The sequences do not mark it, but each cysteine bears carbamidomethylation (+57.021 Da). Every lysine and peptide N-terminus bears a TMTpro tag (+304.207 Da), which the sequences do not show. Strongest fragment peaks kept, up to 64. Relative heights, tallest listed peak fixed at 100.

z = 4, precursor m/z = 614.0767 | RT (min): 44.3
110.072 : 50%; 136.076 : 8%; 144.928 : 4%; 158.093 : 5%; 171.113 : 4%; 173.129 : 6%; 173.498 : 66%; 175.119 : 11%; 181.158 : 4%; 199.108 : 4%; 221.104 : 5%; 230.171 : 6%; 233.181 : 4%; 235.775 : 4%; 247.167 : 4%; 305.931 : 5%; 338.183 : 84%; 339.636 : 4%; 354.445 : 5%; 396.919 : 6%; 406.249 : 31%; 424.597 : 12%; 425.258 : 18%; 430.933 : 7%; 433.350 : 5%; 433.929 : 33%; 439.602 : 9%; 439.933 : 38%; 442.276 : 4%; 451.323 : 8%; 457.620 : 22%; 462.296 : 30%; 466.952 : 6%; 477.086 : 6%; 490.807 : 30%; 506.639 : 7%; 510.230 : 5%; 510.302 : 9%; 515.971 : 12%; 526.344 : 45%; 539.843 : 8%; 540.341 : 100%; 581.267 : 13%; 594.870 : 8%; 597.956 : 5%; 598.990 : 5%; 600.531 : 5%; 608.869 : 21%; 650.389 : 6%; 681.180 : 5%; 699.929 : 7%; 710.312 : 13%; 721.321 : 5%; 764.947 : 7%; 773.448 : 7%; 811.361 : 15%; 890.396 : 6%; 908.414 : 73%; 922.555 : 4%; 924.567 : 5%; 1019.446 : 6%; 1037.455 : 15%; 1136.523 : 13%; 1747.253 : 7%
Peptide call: KADGVHTVEPTEAGDYR, probability 0.99
Modifications: only the fixed ones | Elemental formula: C94[13C]14H171N25[15N]4O35 | Monoisotopic mass: 2452.2843 Da | Explained intensity: 62% | Species: Mus musculus | Precursor neutral mass: 2452.278 Da
Fragment matches:
- 540.34: b5++
- 338.18: y2
- 908.41: y8
- 110.07: immonium H
- 439.93: b7+++
- 406.25: b6+++
- 462.30: b3++
- 490.81: b4++
- 608.87: b6++
- 811.36: y7
- 1037.46: y9
- 1136.52: y10
- 581.27: y5
- 710.31: y6
- 515.97: b9+++
- 175.12: y1
- 136.08: immonium Y
- 699.93: b8-H2O++
- 773.45: b9++
- 1019.45: y9-H2O
- 650.39: b7-H2O++
- 890.40: y8-H2O
- 510.23: y4
- 158.09: y1-NH3
- 199.11: int. PT
- 171.11: int. PT-CO

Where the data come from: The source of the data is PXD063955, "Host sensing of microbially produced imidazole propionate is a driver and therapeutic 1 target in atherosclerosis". The sample is from Mus musculus. The proteins had been digested by trypsin. The measurements used Orbitrap Fusion as the mass spectrometer and HCD for fragmentation.